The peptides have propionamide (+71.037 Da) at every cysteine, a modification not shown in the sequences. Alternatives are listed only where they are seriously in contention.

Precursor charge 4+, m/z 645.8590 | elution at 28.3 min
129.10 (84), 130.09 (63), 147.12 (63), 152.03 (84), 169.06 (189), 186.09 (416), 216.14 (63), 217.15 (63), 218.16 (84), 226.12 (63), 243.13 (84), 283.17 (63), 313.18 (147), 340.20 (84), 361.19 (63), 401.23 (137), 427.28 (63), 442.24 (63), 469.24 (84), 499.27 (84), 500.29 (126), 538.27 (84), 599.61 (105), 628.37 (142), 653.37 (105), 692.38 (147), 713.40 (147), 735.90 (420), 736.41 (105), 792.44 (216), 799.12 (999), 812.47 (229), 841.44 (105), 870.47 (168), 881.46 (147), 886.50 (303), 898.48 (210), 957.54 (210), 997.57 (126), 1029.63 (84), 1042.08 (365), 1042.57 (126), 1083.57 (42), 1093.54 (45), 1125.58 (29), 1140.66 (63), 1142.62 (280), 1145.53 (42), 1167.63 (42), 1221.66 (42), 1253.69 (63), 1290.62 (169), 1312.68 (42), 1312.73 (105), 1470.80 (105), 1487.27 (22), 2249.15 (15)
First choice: GQPSKPFVGVLSAGINAASPNKELAK
Confidence in the match: very high
Competing matches: -
Modified residues: none | Molecular formula: C115H190N32O35 | Calculated monoisotopic mass: 2579.4071 Da | Mass error: -0.1 ppm | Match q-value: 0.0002 | Precursor neutral mass: 2579.407 Da | Order taken from the database: G1-Q2, P3-K5, P6-V8, N16-A17, S19-E23, L24-A25
Peak identities: y1 at 147.12 | y8 at 886.50 | y9 at 957.54 | y11 at 1142.62 | y12²⁺ at 628.37 | y13 at 1312.73 | y14²⁺ at 692.38 | y15 at 1470.80 | y15²⁺ at 735.90 | y16²⁺ at 792.44 | y18²⁺ at 870.47 | y21²⁺ at 1042.08 | y24³⁺ at 799.12 | b2 at 186.09 | b8 at 841.44 | b9 at 898.48 | b10²⁺ at 499.27 | b23²⁺ at 1125.58 | y1-H2O at 129.10 | y1-NH3 at 130.09 | y23-H2O²⁺ at 1140.66 | y25-NH3²⁺ at 1253.69 | b2-NH3 at 169.06 | b9-NH3 at 881.46 | int. SK at 216.14 | int. QP at 226.12 | int. PNK at 340.20 | int. PNKE at 469.24 | int. PFVGV at 500.29

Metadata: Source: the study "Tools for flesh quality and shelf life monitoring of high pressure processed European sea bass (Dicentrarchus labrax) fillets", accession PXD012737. Sample organism: Dicentrarchus labrax. Sample conditions: run type: pooled QC. Protease: trypsin. Measurements were performed with TripleTOF 5600 as the instrument.